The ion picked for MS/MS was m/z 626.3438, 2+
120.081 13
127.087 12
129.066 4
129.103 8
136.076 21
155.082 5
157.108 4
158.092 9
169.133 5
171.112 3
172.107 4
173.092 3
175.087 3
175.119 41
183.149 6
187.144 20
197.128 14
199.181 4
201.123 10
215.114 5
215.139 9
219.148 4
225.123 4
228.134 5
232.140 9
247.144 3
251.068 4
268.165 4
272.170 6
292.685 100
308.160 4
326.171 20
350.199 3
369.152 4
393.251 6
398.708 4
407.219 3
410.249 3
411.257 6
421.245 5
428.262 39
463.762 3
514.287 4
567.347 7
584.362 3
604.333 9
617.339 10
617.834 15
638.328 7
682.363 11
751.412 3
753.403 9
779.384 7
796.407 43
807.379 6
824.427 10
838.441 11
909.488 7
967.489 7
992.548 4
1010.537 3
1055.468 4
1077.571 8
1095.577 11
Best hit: [Gln->pyro-Glu]-QITINDRPVGR
Probability correct: 0.99
Modifications: cyclisation to pyroglutamate on the N-terminus
Precursor error: -0.1 ppm
Intensity explained: 65%
Bonds covered: 8 of 10
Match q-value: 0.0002
Source protein: thioredoxin-dependent peroxiredoxin (PTSG_03182, F2U4G5)
Location: 139-149
Species: Salpingoeca rosetta
Measured neutral mass: 1250.673 Da
Order taken from the database: Q1-I2, P8-V9
Assignments: 157.108 [y1-H2O+] | 158.092 [y1-NH3+] | 175.119 [y1+] | 187.144 [IT-CO internal] | 197.128 [a2+] | 215.114 [y2-NH3+] | 215.139 [IT internal] | 225.123 [b2+] | 228.134 [IN internal] | 232.140 [y2+] | 292.685 [y5++] | 308.160 [b3-H2O+] | 326.171 [b3+] | 350.199 [y6++] | 398.708 [y7-NH3++] | 407.219 [y7++] | 410.249 [y4-H2O+] | 421.245 [b4-H2O+] | 428.262 [y4+] | 463.762 [y8++] | 514.287 [y9++] | 584.362 [y5+] | 617.339 [precursor-H2O++] | 617.834 [precursor-NH3++] | 682.363 [y6-NH3+] | 796.407 [y7-NH3+] | 824.427 [b7+] | 909.488 [y8-NH3+] | 1010.537 [y9-NH3+] | 1077.571 [b10+]

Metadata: The digesting enzyme was trypsin.